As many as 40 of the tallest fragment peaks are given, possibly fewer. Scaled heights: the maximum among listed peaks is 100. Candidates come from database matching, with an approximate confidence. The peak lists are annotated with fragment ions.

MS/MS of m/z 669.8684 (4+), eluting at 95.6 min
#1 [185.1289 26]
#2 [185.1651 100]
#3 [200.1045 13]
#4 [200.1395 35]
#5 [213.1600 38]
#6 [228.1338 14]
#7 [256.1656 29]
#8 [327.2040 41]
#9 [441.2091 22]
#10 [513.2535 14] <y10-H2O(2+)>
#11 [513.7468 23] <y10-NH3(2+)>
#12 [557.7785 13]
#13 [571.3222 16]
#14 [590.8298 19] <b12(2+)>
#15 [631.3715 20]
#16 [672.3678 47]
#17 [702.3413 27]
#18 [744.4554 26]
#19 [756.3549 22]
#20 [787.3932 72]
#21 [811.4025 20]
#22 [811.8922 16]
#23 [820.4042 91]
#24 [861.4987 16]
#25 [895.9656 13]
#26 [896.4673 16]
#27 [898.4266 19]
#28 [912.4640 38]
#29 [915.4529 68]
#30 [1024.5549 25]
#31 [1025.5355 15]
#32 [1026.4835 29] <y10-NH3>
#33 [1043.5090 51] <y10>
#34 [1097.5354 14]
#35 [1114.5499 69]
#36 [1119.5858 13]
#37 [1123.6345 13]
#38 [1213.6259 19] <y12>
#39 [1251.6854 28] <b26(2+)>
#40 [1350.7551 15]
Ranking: {"[Acetyl]-M[Oxidation]GPGARLAALLAVLALGTGDPERAAAR": "weak, 45%"}
Observed mass: 2675.444 Da

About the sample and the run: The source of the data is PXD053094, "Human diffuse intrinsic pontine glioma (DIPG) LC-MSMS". The sample under study is from Homo sapiens. Recorded for this sample: material: anti-Flag immunoprecipitate from whole-cell lysate; extract: Flag affinity pull-down, SDS-PAGE gel bands. Enzyme: trypsin. Instrument and fragmentation method: Q Exactive HF, HCD.